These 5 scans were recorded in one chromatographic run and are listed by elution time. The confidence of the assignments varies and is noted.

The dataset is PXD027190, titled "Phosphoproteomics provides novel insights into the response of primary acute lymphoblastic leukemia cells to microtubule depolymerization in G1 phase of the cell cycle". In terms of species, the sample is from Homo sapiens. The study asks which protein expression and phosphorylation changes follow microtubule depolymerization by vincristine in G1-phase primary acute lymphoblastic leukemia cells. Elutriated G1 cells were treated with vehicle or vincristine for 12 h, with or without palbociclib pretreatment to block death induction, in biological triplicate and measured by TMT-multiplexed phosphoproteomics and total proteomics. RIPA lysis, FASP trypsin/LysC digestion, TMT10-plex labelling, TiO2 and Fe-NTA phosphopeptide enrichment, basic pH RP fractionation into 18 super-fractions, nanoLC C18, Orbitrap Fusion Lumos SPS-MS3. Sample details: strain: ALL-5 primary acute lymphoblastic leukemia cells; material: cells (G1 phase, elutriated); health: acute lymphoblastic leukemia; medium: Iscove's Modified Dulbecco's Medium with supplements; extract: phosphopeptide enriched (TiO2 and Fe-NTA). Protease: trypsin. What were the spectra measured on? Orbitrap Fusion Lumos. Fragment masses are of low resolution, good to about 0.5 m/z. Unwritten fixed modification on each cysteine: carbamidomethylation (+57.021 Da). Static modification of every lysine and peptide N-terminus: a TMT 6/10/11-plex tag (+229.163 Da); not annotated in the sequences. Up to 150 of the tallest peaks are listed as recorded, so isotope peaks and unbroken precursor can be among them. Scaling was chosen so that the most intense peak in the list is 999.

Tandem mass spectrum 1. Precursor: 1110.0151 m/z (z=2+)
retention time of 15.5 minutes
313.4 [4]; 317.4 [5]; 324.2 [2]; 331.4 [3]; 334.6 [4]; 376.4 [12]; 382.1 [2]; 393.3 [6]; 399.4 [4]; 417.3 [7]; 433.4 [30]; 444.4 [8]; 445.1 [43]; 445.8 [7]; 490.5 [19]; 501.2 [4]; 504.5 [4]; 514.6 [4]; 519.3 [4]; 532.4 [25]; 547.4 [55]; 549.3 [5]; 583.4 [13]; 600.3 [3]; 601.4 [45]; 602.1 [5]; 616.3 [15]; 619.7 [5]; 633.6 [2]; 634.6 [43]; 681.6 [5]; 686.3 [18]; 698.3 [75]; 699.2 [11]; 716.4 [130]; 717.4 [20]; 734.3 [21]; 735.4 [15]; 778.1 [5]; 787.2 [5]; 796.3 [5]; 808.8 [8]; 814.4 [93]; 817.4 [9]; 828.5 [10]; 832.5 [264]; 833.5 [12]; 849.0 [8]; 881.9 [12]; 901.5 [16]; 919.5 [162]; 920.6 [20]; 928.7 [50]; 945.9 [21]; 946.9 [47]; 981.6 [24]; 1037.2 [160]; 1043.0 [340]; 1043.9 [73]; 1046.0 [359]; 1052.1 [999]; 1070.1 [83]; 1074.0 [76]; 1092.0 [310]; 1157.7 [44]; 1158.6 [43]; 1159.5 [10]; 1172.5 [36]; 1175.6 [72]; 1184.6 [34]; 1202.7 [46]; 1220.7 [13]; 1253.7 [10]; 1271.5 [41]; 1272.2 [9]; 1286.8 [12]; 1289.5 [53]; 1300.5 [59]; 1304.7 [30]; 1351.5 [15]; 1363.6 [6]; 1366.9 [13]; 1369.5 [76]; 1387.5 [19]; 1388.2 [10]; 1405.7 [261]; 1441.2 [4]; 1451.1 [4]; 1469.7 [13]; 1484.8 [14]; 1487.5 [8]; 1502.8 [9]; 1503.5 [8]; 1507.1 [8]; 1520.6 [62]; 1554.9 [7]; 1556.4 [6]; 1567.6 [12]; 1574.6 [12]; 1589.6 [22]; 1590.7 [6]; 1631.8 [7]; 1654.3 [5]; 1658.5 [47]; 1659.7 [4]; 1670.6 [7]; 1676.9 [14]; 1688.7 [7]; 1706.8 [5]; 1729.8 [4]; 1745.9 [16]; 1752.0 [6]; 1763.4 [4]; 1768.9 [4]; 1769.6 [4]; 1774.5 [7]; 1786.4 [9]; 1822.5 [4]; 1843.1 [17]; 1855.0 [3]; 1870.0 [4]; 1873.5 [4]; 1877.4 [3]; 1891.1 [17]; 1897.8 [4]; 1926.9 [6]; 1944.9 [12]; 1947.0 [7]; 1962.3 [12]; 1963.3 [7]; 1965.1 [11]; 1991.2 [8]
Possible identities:
#1 SQSS(+79.97)DTEQQSPTSGGGK [high, 90%]
#2 SQS(+79.97)SDTEQQSPTSGGGK [very low, 5%]
Same sequence; the site is what is uncertain.
Molecular formula: C80[13C]8H146N23[15N]2O39P | Mass error: +0.0 ppm | Share of listed intensity explained: 30% | Cleavages seen: 9 of 16
Annotated peaks under the best match:
* 433.4 = y2
* 547.4 = y4
* 832.5 = y7
* 919.5 = y8
* 1175.6 = y10
* 1304.7 = y11
* 1405.7 = y12
* 532.4 = b3
* 814.4 = b5
* 1172.5 = b8
* 1300.5 = b9
* 1157.7 = y10-18
* 1589.6 = y14-98
* 601.4 = b4-98
* 716.4 = b5-98
* 817.4 = b6-98
* 1202.7 = b9-98
* 1289.5 = b10-98
* 1369.5 = b10-18
* 1631.8 = b14-98
* 833.5 = y7 isotope
* 920.6 = y8 isotope
* 1590.7 = y14-98 isotope

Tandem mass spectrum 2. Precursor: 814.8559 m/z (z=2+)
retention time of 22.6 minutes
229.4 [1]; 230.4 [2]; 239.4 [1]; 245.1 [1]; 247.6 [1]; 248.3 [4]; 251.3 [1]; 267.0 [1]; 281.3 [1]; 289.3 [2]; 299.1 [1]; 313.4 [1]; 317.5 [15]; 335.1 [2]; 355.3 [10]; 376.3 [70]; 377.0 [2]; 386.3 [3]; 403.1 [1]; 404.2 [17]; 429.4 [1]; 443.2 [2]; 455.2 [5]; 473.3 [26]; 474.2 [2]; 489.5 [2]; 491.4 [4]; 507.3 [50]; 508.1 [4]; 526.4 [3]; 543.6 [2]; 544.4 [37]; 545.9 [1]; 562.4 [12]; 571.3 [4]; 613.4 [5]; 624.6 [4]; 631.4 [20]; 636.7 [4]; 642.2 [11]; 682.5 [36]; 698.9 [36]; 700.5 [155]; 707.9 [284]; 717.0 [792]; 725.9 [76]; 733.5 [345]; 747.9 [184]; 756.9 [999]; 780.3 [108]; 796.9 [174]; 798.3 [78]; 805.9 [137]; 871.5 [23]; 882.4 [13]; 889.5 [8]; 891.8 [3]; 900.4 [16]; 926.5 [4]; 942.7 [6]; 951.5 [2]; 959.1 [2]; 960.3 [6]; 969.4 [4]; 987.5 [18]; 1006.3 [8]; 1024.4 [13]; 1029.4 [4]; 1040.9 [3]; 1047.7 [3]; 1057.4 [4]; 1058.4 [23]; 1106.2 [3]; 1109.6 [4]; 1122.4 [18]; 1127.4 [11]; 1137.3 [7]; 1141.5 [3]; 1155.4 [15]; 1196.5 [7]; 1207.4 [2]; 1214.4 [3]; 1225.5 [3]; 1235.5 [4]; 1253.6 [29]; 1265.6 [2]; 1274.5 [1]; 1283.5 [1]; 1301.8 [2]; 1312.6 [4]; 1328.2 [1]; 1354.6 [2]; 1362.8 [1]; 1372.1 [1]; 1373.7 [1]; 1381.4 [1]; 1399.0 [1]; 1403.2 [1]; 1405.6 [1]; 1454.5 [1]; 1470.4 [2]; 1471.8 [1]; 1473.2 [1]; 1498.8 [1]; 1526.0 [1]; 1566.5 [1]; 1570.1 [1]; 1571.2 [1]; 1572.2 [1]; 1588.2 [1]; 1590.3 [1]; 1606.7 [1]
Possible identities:
#1 SSS(+79.97)ASS(+79.97)PEMK [high, 85%]
#2 SS(+79.97)SASS(+79.97)PEMK [very low, 5%]
#3 SSSAS(+79.97)S(+79.97)PEMK [very low, 5%]
Same sequence; the site is what is uncertain.
Molecular formula: C55[13C]8H109N13[15N]2O28P2S | Mass error: +0.1 ppm | Share of listed intensity explained: 19% | Cleavages seen: 4 of 9
Annotated peaks under the best match:
* 507.3 = y2
* 733.5 = y4
* 1058.4 = y7
* 1253.6 = b9
* 889.5 = y6-98
* 473.3 = b3-98
* 544.4 = b4-98
* 798.3 = b6-98
* 1024.4 = b8-98
* 805.9 = precursor-18^2
* 474.2 = b3-98 isotope

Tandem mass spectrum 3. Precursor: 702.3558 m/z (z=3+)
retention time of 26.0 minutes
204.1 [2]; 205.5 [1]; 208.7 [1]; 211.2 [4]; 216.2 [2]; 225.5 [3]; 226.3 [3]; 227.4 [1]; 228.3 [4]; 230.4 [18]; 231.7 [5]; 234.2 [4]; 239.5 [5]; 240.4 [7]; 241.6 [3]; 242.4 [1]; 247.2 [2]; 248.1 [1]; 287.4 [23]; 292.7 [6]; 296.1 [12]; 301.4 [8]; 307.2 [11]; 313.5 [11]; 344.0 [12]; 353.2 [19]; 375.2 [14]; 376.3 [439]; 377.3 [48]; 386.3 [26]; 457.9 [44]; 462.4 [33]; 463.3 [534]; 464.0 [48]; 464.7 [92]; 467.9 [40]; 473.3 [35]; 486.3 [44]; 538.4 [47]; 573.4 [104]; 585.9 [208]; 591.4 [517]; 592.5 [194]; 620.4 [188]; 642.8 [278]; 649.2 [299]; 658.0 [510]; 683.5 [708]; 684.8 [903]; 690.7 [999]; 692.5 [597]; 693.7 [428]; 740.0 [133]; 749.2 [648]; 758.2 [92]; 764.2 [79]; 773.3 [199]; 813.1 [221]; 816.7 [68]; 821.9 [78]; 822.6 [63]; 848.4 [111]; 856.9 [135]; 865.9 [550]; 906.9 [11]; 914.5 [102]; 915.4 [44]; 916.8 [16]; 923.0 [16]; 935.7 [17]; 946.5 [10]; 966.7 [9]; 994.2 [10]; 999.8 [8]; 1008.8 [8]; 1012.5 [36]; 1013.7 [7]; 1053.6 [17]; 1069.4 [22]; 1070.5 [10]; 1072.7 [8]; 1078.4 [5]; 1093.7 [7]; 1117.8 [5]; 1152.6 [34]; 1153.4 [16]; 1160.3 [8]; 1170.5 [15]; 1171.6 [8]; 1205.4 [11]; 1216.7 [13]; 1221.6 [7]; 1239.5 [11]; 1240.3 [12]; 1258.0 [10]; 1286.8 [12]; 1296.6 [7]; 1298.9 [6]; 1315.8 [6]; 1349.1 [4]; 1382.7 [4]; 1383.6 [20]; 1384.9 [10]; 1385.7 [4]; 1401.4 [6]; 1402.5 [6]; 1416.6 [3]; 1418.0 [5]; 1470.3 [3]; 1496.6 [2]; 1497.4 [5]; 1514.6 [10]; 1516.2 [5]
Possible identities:
#1 AQS(+79.97)TDSLGTSGSLQSK [low, 45%]
#2 AQSTDS(+79.97)LGTSGSLQSK [low, 40%]
#3 AQST(+79.97)DSLGTSGSLQSK [very low, 15%]
Same sequence; the site is what is uncertain.
Annotated peaks under the best match:
* 376.3 = y1
* 463.3 = y2
* 591.4 = y3
* 848.4 = y6
* 1012.5 = b7
* 1069.4 = b8
* 585.9 = b9^2
* 658.0 = b11^2
* 758.2 = b13^2
* 821.9 = b14^2
* 573.4 = y3-18
* 538.4 = y9-18^2
* 914.5 = b7-98
* 457.9 = b7-98^2
* 486.3 = b8-98^2
* 1152.6 = b9-18
* 620.4 = b10-18^2
* 1383.6 = b12-18
* 692.5 = b12-18^2
* 749.2 = b13-18^2
* 813.1 = b14-18^2
* 816.7 = b15-98^2
* 773.3 = b14-98^2 or y5-18
* 856.9 = b15-18^2 or b15-17^2
* 377.3 = y1 isotope
* 592.5 = y3 isotope
* 915.4 = b7-98 isotope
* 1013.7 = b7 isotope
* 1070.5 = b8 isotope

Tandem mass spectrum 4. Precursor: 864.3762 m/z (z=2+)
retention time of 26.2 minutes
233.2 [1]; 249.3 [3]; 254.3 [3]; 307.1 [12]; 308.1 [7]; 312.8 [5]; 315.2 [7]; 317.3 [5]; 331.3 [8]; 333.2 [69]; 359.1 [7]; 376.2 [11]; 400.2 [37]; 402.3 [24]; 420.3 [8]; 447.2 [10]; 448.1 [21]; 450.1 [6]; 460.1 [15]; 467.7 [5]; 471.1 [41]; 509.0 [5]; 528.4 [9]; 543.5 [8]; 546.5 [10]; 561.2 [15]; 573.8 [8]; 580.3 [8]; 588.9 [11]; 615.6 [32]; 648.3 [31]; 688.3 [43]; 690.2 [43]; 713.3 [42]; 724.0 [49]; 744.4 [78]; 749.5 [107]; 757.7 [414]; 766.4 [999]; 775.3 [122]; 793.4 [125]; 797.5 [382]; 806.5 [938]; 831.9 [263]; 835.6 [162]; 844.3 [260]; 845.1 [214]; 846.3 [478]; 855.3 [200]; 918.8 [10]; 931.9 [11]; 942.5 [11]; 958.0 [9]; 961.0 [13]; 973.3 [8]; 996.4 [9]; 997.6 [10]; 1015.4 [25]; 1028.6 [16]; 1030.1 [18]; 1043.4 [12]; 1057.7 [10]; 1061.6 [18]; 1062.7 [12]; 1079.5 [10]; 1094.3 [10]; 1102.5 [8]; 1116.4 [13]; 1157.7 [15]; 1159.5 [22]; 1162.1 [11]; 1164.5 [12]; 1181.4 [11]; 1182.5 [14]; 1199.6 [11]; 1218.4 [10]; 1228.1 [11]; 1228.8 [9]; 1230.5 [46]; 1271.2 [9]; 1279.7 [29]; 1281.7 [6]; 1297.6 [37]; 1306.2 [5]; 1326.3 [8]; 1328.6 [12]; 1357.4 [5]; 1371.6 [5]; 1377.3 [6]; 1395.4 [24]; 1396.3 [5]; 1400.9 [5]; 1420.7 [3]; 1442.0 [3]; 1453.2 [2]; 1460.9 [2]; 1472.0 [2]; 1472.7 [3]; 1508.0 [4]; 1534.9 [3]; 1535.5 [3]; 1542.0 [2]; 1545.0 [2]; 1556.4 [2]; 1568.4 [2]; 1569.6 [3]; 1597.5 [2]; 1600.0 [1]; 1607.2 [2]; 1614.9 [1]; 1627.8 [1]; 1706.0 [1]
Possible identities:
#1 TAS(+79.97)GSS(+79.97)VTSLDGTR [moderate, 75%]
#2 TASGS(+79.97)S(+79.97)VTSLDGTR [very low, 5%]
Same sequence; the site is what is uncertain.
Annotated peaks under the best match:
* 333.2 = y3
* 448.1 = y4
* 648.3 = y6
* 749.5 = y7
* 1015.4 = y9
* 1159.5 = y11
* 402.3 = b2
* 713.3 = b5
* 1395.4 = b11
* 690.2 = y13-18^2
* 471.1 = b3-98
* 528.4 = b4-98
* 615.6 = b5-98
* 1297.6 = b11-98
* 855.3 = precursor-18^2
* 1396.3 = b11 isotope

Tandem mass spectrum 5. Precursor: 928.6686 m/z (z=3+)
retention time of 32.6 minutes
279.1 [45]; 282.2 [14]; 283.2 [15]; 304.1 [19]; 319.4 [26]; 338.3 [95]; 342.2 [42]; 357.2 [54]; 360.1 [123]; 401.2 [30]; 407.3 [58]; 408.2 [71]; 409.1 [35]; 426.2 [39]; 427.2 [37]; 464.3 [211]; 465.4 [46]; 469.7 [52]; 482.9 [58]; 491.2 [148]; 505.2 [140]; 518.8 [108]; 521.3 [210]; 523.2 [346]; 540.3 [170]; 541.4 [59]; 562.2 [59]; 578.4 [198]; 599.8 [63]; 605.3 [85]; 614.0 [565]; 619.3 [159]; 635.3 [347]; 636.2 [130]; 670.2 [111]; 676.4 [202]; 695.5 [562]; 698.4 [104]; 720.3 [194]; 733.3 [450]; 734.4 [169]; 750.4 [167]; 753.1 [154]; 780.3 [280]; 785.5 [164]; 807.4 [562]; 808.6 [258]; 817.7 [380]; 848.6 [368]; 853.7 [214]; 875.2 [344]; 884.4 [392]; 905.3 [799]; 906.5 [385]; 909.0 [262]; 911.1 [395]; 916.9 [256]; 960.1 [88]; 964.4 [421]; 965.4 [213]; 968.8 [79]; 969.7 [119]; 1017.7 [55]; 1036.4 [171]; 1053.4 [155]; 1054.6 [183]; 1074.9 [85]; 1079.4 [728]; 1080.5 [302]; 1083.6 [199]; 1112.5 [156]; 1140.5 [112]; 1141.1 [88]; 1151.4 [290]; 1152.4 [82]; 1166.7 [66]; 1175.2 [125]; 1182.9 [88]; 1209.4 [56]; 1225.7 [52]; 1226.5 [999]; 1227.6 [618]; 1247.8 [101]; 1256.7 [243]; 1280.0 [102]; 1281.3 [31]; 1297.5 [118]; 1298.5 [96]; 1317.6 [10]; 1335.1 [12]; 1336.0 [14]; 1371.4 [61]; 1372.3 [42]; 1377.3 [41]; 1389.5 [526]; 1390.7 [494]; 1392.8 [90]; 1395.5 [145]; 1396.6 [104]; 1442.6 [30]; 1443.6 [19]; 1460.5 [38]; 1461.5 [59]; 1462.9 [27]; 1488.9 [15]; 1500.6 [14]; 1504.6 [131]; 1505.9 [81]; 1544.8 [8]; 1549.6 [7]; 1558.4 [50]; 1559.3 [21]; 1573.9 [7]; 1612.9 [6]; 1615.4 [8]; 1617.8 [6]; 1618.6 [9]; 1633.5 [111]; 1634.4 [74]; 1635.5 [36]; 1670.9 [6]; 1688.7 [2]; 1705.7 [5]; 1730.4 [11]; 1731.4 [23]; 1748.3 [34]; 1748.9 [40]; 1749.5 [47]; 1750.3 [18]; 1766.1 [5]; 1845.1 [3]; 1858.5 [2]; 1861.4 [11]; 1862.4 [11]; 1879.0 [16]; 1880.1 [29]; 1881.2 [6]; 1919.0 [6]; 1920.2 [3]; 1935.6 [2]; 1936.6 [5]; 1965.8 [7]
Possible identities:
#1 GGM(+15.99)NDDEDFYDEDMGDGGGGS(+79.97)YR [very high, 99%]
Molecular formula: C106[13C]4H156N28[15N]O50PS2 | Mass error: +0.0 ppm | Share of listed intensity explained: 66% | Cleavages seen: 17 of 22
Annotated peaks:
* 338.3 = y2
* 505.2 = y3
* 562.2 = y4
* 619.3 = y5
* 676.4 = y6
* 733.3 = y7
* 905.3 = y9
* 1036.4 = y10
* 518.8 = y10^2
* 1151.4 = y11
* 1395.5 = y13
* 698.4 = y13^2
* 853.7 = y15^2
* 911.1 = y16^2
* 491.2 = b3
* 605.3 = b4
* 720.3 = b5
* 964.4 = b7
* 1079.4 = b8
* 540.3 = b8^2
* 1226.5 = b9
* 1389.5 = b10
* 695.5 = b10^2
* 1504.6 = b11
* 753.1 = b11^2
* 817.7 = b12^2
* 875.2 = b13^2
* 1083.6 = b18^2
* 1140.5 = b20^2
* 407.3 = y3-98
* 464.3 = y4-98
* 521.3 = y5-98
* 635.3 = y7-98
* 750.4 = y8-98
* 469.7 = y10-98^2
* 1053.4 = y11-98
* 1297.5 = y13-98
* 1460.5 = y14-98
* 1209.4 = b9-17
* 960.1 = b15-18^2
* 1175.2 = b21-98^2
* 1256.7 = b22-98^2
* 807.4 = y9-98 or a6
* 465.4 = y4-98 isotope
* 636.2 = y7-98 isotope
* 734.4 = y7 isotope
* 906.5 = y9 isotope
* 965.4 = b7 isotope
* 1080.5 = b8 isotope
* 1152.4 = y11 isotope
* 1227.6 = b9 isotope
* 1298.5 = y13-98 isotope
* 1396.6 = y13 isotope